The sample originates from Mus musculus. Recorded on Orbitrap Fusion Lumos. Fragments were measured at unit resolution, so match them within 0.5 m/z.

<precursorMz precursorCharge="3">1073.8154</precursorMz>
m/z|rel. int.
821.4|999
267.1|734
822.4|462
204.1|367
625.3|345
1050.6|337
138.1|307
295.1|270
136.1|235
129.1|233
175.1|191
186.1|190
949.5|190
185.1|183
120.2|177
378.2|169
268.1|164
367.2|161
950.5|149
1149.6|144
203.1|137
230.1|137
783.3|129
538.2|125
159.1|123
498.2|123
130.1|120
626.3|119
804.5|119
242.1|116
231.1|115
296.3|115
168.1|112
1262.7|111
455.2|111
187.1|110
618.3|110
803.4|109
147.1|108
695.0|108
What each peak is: nothing assigned
First choice: none found
Precursor neutral mass: 3218.424 Da